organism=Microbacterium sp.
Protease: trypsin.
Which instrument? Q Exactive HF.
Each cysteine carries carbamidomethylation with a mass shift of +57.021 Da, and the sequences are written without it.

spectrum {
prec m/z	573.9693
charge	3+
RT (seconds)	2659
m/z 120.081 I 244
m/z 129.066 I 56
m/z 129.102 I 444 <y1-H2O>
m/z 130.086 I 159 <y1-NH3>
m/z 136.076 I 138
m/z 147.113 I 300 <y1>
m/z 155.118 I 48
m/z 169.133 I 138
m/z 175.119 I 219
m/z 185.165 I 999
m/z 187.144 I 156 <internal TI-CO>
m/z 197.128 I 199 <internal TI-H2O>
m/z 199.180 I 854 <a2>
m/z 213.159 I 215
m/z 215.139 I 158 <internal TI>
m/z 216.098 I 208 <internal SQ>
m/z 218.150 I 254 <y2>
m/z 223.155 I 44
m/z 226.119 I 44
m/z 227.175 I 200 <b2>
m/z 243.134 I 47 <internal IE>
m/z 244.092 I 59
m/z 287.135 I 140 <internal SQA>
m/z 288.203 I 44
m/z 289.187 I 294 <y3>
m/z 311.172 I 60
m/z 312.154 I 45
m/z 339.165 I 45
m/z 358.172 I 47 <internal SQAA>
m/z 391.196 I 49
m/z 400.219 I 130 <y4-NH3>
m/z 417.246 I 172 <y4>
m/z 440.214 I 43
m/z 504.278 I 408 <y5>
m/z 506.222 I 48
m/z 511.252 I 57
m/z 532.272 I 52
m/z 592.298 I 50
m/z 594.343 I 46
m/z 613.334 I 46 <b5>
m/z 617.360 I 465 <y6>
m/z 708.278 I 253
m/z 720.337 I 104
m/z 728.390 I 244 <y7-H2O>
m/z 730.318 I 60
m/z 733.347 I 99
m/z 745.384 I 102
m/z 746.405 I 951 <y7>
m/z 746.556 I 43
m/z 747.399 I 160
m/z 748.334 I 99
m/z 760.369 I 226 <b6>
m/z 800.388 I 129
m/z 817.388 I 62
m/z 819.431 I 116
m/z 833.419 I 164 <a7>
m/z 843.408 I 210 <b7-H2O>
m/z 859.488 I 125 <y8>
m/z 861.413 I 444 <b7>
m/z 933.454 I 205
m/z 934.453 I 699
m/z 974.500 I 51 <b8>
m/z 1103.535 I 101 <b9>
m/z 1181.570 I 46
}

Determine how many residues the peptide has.
A total of 15 residues.

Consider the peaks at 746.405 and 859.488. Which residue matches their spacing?
The observed gap, 113.083, agrees with the residue mass of leucine or isoleucine (L/I), 113.084.

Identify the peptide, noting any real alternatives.
LLDRDM[Oxidation]TIELSQAAK (0.99)
Likely co-fragmented peptide: LVTHAYDVLSDDESR/3 at m/z 573.94, with 175.119: y1, 213.159: b2, 391.196: y3, 506.222: y4, 708.278: y6, 800.388: b7